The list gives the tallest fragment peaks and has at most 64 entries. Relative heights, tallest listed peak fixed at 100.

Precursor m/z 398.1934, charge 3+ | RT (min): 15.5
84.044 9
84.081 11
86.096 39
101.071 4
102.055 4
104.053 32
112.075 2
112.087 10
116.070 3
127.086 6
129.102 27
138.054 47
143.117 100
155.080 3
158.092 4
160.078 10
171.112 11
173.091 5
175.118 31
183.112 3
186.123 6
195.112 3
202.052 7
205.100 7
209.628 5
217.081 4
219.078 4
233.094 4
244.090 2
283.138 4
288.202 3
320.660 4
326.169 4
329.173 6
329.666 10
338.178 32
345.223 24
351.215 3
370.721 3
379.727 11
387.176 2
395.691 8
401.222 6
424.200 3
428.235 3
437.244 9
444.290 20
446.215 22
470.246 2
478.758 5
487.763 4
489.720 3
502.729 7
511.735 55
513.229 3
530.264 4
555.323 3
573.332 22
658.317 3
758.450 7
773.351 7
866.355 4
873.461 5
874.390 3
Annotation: 175.12 y1 +R, 209.63 y3^2 +SR, 338.18 y5^2 +QE, 395.69 y6^2 +D, 446.22 y7^2 +T, 511.74 y8^2 +M, 171.11 b2 +GI, 158.09 y1-NH3, 401.22 y3-NH3, 530.26 y4-NH3, 658.32 y5-NH3, 329.17 y5-H2O^2, 329.67 y5-NH3^2, 773.35 y6-NH3, 387.18 y6-NH3^2, 874.39 y7-NH3, 502.73 y8-H2O^2, 143.12 a2, 205.10 int MT-CO, 217.08 int TD, 233.09 int MT, 244.09 int DQ, 84.04 imm(E-H2O), 86.10 imm(L/I), 101.07 imm(Q), 102.06 imm(E), 104.05 imm(M), 112.09 imm(R-NH3)
Suggested sequence: GIMTDQESRR (99%)
Modified residues: none
Chemical formula: C46H81N17O18S
Precursor error: -6.9 ppm
Source protein: Small ribosomal subunit protein uS8 (rpsH, A0A0K2G9M0)
Residues: 110-119
Taxon: Nitrospira moscoviensis
Observed mass: 1191.558 Da
Residues the ladder does not order: G1-I2, Q6-E7, S8-R9

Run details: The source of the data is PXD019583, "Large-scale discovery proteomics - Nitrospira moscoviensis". This one is from Nitrospira moscoviensis. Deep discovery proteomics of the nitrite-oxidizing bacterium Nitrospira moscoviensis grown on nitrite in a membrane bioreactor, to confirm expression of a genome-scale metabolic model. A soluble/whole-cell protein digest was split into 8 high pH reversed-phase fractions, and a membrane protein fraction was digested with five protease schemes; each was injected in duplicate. Sample details: run type: fraction series; strain: M-1; genome: NZ_CP011801.1; material: cells; medium: NOB mineral salts medium with nitrite; setting: membrane bioreactor, steady state; extract: soluble protein fraction, high pH reversed-phase fractionated; fraction: high pH fraction 2. Proteins were proteolysed with trypsin. MS used: Q Exactive.